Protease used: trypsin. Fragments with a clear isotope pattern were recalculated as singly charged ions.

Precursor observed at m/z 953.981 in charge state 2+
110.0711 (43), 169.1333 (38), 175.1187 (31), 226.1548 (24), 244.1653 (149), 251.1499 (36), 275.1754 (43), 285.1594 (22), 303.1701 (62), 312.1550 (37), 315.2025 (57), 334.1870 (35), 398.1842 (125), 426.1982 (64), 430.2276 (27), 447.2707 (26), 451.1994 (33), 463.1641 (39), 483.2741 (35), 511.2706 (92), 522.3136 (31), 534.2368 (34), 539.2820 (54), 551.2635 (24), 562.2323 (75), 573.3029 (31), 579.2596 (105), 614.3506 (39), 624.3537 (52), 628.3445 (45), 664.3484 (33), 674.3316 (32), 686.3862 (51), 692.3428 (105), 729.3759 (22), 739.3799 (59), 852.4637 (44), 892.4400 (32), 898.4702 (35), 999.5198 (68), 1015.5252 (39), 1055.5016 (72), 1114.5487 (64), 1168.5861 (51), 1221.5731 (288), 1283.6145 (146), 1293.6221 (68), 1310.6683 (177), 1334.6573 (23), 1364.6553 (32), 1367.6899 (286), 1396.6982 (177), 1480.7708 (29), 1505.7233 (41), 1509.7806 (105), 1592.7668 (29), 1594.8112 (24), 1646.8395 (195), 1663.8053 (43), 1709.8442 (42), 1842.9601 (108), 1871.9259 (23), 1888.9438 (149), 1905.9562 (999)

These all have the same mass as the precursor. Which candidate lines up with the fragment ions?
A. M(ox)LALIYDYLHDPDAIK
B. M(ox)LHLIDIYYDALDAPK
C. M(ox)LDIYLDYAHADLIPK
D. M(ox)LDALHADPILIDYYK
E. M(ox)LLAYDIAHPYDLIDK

Candidate B. Compare the matched b and y ions: 2 for A, 22 for B, 4 for C, 1 for D and 1 for E.

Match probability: 99%
Matched peaks: immonium H = 110.0711 | y2-H2O = 226.1548 | y2 = 244.1653 | y3 = 315.2025 | b3-CH4SO = 334.1870 | b3 = 398.1842 | y4 = 430.2276 | b4-CH4SO = 447.2707 | a4 = 483.2741 | b4 = 511.2706 | y6 = 614.3506 | b5 = 624.3537 | y7 = 729.3759 | b6 = 739.3799 | b7 = 852.4637 | y8 = 892.4400 | b8 = 1015.5252 | y9 = 1055.5016 | y10 = 1168.5861 | y11 = 1283.6145 | b10 = 1293.6221 | b11 = 1364.6553 | y12 = 1396.6982 | y13 = 1509.7806 | b13 = 1592.7668 | y14 = 1646.8395 | b14 = 1663.8053